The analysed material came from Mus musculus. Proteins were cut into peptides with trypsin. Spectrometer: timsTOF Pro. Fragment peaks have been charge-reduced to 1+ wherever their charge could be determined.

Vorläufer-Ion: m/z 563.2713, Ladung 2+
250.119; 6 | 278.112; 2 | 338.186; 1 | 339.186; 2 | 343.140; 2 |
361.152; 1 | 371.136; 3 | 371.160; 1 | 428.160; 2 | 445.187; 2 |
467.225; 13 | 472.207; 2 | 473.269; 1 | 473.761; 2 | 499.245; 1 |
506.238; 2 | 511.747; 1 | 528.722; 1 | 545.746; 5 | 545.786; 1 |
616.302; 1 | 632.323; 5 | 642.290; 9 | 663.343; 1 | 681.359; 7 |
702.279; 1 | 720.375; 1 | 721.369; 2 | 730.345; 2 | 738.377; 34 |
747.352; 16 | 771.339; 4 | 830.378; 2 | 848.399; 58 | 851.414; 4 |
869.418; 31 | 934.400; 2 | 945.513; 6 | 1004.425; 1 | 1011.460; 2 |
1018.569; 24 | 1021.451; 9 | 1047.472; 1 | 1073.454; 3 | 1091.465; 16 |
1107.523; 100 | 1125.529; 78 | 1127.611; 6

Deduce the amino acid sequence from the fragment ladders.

A precursor at m/z 563.2713 with charge 2+ means a neutral mass of 1124.528 Da.

Take water plus a proton (19.018) as the start and read the y series from the C-terminus:
y2 338.186: +319.168 = perhaps R + Y (order unknown)
y3 467.225: +129.039 = E
y? 681.359: +214.134 = perhaps L/I + T (order unknown)
y? 738.377: +57.018 = G
y? 869.418: +131.041 = M
Mass difference, last y ion to MH+: 256.12 = possibly Q + Q

These steps get as far as <256.12>MG<214.134>E<319.168>, leaving the gaps open.

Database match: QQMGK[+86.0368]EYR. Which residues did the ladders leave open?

256.12 Da is QQ, whose residues add up to 256.117.
214.134 Da is K[+86.0368], whose residues add up to 214.132.
319.168 Da is YR, whose residues add up to 319.164.
Peptide mass: 1124.528 Da (calculated).

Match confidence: 90%
Fragment ions: {"338.186": "y2", "467.225": "y3", "681.359": "y4", "738.377": "y5", "869.418": "y6", "499.245": "y7^2+", "445.187": "b4", "663.343": "y4-H2O", "720.375": "y5-H2O", "851.414": "y6-H2O", "371.136": "b3-NH3", "428.160": "b4-NH3", "642.290": "b5-NH3", "771.339": "b6-NH3", "934.400": "b7-NH3"}